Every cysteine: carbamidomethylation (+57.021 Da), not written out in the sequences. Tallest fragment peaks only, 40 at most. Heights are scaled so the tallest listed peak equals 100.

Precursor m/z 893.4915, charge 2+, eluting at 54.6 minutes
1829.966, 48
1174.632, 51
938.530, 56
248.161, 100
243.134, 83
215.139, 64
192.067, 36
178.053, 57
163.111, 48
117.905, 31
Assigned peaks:
215.139  a(2)
243.134  b(2)
248.161  y(2)
938.530  y(8)
1174.632  y(10)
Suggested sequence: ELINAAHVFTTDLLTK
Chance of being right: 90%
Elemental formula: C81H132N20O25 | Theoretical neutral mass: 1784.9672 Da | Intensity explained: 62% | Bonds covered: 4 of 15 | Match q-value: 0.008 | Measured neutral mass: 1784.968 Da

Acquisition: Proteolysis: trypsin. Mass spectrometer: Q Exactive. Fragmentation method: HCD.